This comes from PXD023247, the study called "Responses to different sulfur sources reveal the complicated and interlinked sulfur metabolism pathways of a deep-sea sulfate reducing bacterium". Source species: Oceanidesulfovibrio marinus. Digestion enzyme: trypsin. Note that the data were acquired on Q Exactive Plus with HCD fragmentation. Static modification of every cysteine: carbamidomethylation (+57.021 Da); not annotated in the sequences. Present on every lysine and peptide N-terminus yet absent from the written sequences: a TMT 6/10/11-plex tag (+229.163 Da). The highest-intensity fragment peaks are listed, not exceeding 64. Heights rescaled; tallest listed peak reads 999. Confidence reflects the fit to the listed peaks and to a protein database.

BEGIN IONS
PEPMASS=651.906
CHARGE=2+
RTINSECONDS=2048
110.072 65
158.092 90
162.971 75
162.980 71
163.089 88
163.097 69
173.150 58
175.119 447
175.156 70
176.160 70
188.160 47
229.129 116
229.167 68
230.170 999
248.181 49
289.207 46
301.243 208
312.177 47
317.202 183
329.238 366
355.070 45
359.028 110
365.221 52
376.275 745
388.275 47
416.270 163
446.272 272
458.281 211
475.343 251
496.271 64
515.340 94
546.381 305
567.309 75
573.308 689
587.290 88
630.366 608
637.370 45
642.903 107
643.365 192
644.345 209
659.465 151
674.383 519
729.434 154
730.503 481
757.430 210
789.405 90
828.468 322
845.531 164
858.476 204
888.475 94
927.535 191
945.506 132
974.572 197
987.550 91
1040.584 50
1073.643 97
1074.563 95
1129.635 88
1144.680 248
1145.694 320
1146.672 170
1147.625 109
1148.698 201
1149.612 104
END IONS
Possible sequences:
- VEDALAVK 0.99
Mods: only the fixed ones; Formula: C53[13C]8H105N11[15N]2O17; Backbone bonds with an ion: 7 of 7; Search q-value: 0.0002; Organism: Oceanidesulfovibrio marinus
Explained peaks: 376.28 y1 | 475.34 y2 | 546.38 y3 | 659.47 y4 | 730.50 y5 | 845.53 y6 | 974.57 y7 | 329.24 b1 | 458.28 b2 | 573.31 b3 | 644.35 b4 | 757.43 b5 | 828.47 b6 | 927.54 b7 | 301.24 a1 | 642.90 precursor-H2O 2+ | 230.17 whole tag
Probable second peptide in the scan: SVVDVESLAR (2+, m/z 652.38): 175.12 y1 | 416.27 b2 | 446.27 y4 | 515.34 b3 | 630.37 b4 | 674.38 y6 | 729.43 b5 | 789.41 y7 | 858.48 b6 | 888.48 y8 | 945.51 b7 | 987.55 y9 | 1129.64 b9